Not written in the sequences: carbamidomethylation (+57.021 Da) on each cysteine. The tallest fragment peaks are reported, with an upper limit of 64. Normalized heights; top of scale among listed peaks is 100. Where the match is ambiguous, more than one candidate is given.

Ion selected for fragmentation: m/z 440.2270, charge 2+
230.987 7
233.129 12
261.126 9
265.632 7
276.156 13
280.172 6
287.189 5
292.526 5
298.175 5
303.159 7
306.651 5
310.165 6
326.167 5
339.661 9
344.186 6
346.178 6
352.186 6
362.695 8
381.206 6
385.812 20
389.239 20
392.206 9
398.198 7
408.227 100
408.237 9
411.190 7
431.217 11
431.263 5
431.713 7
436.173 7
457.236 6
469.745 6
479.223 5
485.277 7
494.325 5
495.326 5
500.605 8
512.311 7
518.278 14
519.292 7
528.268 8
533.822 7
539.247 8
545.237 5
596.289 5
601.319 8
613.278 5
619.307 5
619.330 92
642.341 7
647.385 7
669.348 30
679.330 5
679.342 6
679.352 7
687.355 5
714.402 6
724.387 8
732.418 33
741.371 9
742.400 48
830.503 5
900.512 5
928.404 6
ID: M[Oxidation]LETLEK
Confidence in the match: probable
Formula: C37H66N8O14S
Precursor mass error: -2.8 ppm
Share of listed intensity explained: 47%
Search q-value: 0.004
Protein: 4Fe-4S ferredoxin-type domain-containing protein (NEF87_001208, A0ABY6HN34)
Location: 506-512
Fragment annotation:
- a2, 233.129
- b2, 261.126
- y2, 276.156
- y5++, 310.165
- y3, 389.239
- precursor-CH4SO++, 408.227
- precursor-H2O++, 431.217
- precursor-NH3++, 431.713
- y5-H2O, 601.319
- y5, 619.330
- b6-CH4SO, 669.348
- y6-H2O, 714.402
- y6, 732.418

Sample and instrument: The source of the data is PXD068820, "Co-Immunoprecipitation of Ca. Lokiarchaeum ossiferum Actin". The sample material stems from Candidatus Lokiarchaeum ossiferum. Experimental condition: material: formaldehyde-crosslinked cell lysate; treatment: anti-Lokiactin antibody pull-down; extract: immunoprecipitation, on-bead digest. The protease here was trypsin. The spectra were recorded on timsTOF HT.